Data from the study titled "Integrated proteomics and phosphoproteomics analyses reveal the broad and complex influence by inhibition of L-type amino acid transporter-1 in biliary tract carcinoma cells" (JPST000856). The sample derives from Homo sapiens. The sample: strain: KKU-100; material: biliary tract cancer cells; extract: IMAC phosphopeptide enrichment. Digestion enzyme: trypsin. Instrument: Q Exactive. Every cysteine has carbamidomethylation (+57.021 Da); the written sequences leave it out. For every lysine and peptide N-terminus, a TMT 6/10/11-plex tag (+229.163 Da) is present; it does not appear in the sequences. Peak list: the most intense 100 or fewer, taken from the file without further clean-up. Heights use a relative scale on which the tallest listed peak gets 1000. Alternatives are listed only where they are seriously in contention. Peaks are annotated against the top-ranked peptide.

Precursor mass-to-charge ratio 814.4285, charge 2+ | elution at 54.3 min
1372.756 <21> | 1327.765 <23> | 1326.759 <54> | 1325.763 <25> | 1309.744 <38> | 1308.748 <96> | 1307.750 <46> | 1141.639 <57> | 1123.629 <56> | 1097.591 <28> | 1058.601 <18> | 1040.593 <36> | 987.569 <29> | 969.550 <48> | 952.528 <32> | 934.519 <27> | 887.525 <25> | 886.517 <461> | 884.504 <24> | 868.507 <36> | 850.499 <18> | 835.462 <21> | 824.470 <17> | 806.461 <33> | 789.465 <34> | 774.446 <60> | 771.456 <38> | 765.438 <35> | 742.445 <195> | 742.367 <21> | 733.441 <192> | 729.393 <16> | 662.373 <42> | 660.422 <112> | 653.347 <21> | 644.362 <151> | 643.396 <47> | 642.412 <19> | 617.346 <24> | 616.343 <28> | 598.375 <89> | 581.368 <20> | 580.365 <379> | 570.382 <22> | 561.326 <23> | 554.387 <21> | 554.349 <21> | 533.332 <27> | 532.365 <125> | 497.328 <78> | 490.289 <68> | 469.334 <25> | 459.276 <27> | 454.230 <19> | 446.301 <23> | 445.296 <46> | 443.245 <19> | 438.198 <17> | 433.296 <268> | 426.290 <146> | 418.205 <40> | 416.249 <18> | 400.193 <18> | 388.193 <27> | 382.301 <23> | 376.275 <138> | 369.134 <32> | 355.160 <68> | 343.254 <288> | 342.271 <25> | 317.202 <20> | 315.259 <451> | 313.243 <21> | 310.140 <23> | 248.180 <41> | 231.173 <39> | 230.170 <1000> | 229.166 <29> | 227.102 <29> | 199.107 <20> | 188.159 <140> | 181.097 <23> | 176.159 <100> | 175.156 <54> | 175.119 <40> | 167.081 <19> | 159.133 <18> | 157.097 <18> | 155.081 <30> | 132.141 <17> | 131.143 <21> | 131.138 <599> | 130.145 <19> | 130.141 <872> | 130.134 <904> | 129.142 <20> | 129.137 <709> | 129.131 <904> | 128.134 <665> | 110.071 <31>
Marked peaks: 376.275 is y1 +K, 433.296 is y2 +G, 532.365 is y3 +V, 660.422 is y4 +Q, 789.465 is y5 +E, 886.517 is y6 +P, 343.254 is b1 +I, 490.289 is b2 +M[Oxidation], 561.326 is b3 +A, 642.412 is y4-H2O, 643.396 is y4-NH3, 771.456 is y5-H2O, 868.507 is y6-H2O, 969.550 is y7-H3PO4, 1040.593 is y8-H3PO4, 426.290 is b2-CH4SO, 497.328 is b3-CH4SO, 644.362 is b4-H3PO4, 1097.591 is b8-H3PO4, 315.259 is a1, 533.332 is a3, 765.438 is precursor-H3PO4++, 355.160 is PEQ internal, 454.230 is PEQV internal, 230.170 is tag ion, 128.134 is tag reporter, 129.131 is tag reporter, 129.137 is tag reporter, 129.142 is tag reporter, 130.134 is tag reporter, 130.141 is tag reporter, 130.145 is tag reporter, 131.138 is tag reporter, 131.143 is tag reporter, 132.141 is tag reporter 13C, 231.173 is tag ion 13C, 887.525 is y6 13C
First choice: IM[Oxidation]AT[Phospho]PEQVGK (very high, 99%)
PTMs: oxidation on M2 and phosphorylation on T4
Elemental formula: C62[13C]8H121N14[15N]2O23PS
Error: -2.1 ppm
Explained intensity: 75%
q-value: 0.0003
Precursor neutral mass: 1626.842 Da
Residues whose order the peaks leave open: none